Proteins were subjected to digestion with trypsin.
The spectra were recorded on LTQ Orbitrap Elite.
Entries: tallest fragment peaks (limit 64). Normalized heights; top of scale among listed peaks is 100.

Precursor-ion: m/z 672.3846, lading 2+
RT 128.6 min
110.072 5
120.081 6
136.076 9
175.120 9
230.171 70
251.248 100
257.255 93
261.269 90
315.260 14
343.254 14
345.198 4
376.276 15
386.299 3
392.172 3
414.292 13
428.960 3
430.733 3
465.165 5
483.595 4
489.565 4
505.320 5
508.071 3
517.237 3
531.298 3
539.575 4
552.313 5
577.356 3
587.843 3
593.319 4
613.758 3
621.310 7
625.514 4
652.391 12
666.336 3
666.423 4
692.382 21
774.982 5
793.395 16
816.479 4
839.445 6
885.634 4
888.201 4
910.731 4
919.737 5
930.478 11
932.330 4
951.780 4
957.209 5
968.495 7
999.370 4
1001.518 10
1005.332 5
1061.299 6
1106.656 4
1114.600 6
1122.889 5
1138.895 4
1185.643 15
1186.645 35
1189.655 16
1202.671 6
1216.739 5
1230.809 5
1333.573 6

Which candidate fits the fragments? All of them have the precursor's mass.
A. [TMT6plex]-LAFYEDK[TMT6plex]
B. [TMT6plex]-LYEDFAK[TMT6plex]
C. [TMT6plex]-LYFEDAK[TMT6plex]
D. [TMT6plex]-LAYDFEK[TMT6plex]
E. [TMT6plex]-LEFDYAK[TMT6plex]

D, peptide [TMT6plex]-LAYDFEK[TMT6plex].

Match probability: 99%
Annotated peaks:
mz,ion
230.171,cleaved tag
692.382,b4
376.276,y1
315.260,a1
343.254,b1
414.292,b2
652.391,y3
930.478,y5
1001.518,y6
136.076,imm Y
968.495,b6
120.081,imm F
839.445,b5
505.320,y2
386.299,a2
577.356,b3